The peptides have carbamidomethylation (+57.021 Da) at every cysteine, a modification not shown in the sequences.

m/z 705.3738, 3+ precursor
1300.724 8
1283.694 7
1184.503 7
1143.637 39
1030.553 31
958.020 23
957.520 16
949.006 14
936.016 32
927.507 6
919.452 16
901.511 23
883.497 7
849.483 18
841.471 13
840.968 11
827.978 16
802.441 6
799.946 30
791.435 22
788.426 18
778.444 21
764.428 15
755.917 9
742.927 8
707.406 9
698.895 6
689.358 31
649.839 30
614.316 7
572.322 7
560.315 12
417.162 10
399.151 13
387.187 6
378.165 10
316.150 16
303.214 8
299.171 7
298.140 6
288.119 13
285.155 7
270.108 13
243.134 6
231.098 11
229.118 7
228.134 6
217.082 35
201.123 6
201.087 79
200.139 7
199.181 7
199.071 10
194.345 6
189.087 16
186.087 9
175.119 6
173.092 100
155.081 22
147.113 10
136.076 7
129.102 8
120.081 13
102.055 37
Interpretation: AESEVANLR[Deamidated]LELVEQERK
Probability correct: 0.98
Elemental formula: C89H152N26O33
Calculated mass: 2113.1015 Da
Precursor error: -0.9 ppm
Share of listed intensity explained: 78%
Cleavages seen: 15 of 17
Protein match: Periplakin (PPL, O60437)
Residues: 1184-1201
Protein's organism: Homo sapiens
Measured neutral mass: 2113.100 Da
Stretches of unproven order: A1-E2, Q15-E16
Fragment annotation:
a2: 173.092
b2: 201.087
y9: 1143.637
imm(E): 102.055
internal ES: 217.082
y5: 689.358
y8: 1030.553
y13++: 799.946
y16++ isotope: 958.020
y7: 901.511
y13-NH3++: 791.435
y6: 788.426
y14++: 849.483
y16++: 957.520
internal ES-CO: 189.087
internal SEV: 316.150
y12++: 764.428
y16-NH3++: 949.006
b3-H2O: 270.108
b4-H2O: 399.151
y14-NH3++ isotope: 841.471
b3: 288.119
y4: 560.315
y14-NH3++: 840.968
internal ES-H2O: 199.071
y1: 147.113
b4: 417.162
y12-NH3++: 755.917
internal AN: 186.087
y11++: 707.406
y10: 1300.724
y1-H2O: 129.102
y2: 303.214
internal VAN: 285.155
y9++: 572.322
internal NL-CO: 200.139
y10-NH3: 1283.694
internal EV: 229.118
internal ANL: 299.171
y7-H2O: 883.497
internal EV-CO: 201.123
internal SEV-H2O: 298.140
y11-NH3++: 698.895
internal LE: 243.134
internal NL: 228.134
internal SEVA: 387.187

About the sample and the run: This sample is of Homo sapiens origin. Experimental condition: material: saliva; clinical group: healthy; fraction: 5. Digestion: trypsin. Ion dissociation was performed by HCD.